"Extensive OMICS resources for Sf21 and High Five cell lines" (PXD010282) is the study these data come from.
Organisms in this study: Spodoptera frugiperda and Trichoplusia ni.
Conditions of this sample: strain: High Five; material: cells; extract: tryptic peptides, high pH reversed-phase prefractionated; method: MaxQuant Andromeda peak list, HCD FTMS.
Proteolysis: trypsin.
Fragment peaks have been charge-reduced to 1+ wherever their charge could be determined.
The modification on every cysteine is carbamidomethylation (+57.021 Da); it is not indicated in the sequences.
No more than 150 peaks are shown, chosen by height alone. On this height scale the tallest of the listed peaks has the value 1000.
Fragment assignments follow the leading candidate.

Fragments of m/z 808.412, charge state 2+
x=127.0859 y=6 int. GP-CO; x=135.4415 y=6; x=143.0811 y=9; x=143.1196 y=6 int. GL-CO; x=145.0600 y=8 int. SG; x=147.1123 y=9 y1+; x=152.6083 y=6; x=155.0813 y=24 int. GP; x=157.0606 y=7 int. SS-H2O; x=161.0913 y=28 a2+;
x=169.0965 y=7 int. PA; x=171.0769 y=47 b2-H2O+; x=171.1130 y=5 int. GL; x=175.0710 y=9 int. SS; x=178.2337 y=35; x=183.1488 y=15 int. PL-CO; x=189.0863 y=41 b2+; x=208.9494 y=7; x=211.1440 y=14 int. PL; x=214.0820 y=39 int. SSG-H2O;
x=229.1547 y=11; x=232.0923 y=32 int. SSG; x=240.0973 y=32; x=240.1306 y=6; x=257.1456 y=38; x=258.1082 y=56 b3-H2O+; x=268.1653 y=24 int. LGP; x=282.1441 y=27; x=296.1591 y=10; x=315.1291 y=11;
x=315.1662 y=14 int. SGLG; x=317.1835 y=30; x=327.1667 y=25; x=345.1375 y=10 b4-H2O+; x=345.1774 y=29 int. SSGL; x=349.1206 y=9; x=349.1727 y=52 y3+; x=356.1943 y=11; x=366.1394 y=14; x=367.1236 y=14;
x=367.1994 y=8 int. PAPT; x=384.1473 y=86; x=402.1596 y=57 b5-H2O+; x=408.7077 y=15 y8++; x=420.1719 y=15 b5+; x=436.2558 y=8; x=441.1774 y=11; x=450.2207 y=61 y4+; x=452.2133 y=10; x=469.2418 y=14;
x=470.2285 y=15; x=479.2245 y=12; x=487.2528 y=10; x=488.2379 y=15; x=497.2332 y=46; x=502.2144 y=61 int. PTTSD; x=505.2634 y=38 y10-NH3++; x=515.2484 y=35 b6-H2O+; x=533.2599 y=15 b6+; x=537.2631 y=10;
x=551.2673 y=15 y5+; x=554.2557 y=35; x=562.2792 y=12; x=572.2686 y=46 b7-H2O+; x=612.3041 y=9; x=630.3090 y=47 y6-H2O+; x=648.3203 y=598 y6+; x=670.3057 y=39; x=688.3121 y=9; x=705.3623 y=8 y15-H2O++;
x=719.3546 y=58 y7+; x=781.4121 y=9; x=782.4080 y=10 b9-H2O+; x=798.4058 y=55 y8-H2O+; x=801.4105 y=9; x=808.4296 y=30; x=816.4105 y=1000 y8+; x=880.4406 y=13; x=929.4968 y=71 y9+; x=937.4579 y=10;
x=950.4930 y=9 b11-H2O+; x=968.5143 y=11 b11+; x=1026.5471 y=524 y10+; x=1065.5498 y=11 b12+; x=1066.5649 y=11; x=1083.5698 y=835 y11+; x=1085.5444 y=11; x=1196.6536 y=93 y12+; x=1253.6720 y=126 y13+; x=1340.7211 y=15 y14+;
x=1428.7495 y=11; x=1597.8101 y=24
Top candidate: STSSGLGPLPAPTTSDK
Certainty: 0.99
Mods: none
Formula: C68H114N18O27
Calculated monoisotopic mass: 1614.8101 Da
Intensity explained: 85%
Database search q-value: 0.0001
Neutral mass: 1614.809 Da